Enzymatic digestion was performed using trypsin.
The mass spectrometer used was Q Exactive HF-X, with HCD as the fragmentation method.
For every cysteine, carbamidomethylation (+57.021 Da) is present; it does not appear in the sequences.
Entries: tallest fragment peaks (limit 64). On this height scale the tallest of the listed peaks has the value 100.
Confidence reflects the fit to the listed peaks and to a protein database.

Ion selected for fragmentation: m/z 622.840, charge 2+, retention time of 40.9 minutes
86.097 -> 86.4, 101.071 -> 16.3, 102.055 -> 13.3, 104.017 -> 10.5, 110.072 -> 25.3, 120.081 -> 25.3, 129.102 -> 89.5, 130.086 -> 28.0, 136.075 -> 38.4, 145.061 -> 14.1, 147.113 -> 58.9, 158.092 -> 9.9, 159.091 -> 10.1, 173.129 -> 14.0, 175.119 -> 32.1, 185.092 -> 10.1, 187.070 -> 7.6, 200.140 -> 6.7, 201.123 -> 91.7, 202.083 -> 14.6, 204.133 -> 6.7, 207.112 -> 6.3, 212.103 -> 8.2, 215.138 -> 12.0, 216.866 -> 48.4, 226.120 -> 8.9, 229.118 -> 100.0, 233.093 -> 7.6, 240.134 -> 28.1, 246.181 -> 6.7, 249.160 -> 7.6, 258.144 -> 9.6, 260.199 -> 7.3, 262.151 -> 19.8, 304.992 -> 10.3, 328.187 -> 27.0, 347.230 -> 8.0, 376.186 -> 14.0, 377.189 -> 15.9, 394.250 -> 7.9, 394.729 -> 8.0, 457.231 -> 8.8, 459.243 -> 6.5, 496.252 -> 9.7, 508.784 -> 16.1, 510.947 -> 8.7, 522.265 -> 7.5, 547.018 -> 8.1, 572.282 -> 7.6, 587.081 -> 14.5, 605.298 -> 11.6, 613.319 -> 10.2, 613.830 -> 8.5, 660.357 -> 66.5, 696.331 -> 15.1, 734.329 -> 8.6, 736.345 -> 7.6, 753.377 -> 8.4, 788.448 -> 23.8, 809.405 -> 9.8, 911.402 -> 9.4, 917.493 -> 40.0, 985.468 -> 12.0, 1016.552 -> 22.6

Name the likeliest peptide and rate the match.
DLVEKPSESLK
Confidence: 99%

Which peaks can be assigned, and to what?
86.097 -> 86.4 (imm. L/I), 101.071 -> 16.3 (unknown), 102.055 -> 13.3 (imm. E), 104.017 -> 10.5 (unknown), 110.072 -> 25.3 (unknown), 120.081 -> 25.3 (unknown), 129.102 -> 89.5 (y1-H2O), 130.086 -> 28.0 (y1-NH3), 136.075 -> 38.4 (unknown), 145.061 -> 14.1 (unknown), 147.113 -> 58.9 (y1), 158.092 -> 9.9 (unknown), 159.091 -> 10.1 (unknown), 173.129 -> 14.0 (unknown), 175.119 -> 32.1 (unknown), 185.092 -> 10.1 (int(PS)), 187.070 -> 7.6 (unknown), 200.140 -> 6.7 (unknown), 201.123 -> 91.7 (a2), 202.083 -> 14.6 (unknown), 204.133 -> 6.7 (unknown), 207.112 -> 6.3 (unknown), 212.103 -> 8.2 (unknown), 215.138 -> 12.0 (unknown), 216.866 -> 48.4 (unknown), 226.120 -> 8.9 (unknown), 229.118 -> 100.0 (b2), 233.093 -> 7.6 (unknown), 240.134 -> 28.1 (int(EK-H2O)), 246.181 -> 6.7 (unknown), 249.160 -> 7.6 (unknown), 258.144 -> 9.6 (int(EK)), 260.199 -> 7.3 (y2), 262.151 -> 19.8 (unknown), 304.992 -> 10.3 (unknown), 328.187 -> 27.0 (b3), 347.230 -> 8.0 (y3), 376.186 -> 14.0 (unknown), 377.189 -> 15.9 (unknown), 394.250 -> 7.9 (unknown), 394.729 -> 8.0 (y7(2+)), 457.231 -> 8.8 (b4), 459.243 -> 6.5 (y8(2+)), 496.252 -> 9.7 (unknown), 508.784 -> 16.1 (y9(2+)), 510.947 -> 8.7 (unknown), 522.265 -> 7.5 (unknown), 547.018 -> 8.1 (unknown), 572.282 -> 7.6 (unknown), 587.081 -> 14.5 (unknown), 605.298 -> 11.6 (unknown), 613.319 -> 10.2 (unknown), 613.830 -> 8.5 (parent-H2O(2+)), 660.357 -> 66.5 (y6), 696.331 -> 15.1 (unknown), 734.329 -> 8.6 (unknown), 736.345 -> 7.6 (unknown), 753.377 -> 8.4 (unknown), 788.448 -> 23.8 (y7), 809.405 -> 9.8 (unknown), 911.402 -> 9.4 (unknown), 917.493 -> 40.0 (y8), 985.468 -> 12.0 (b9), 1016.552 -> 22.6 (y9)

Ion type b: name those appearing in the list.
b2, b3, b4 and b9.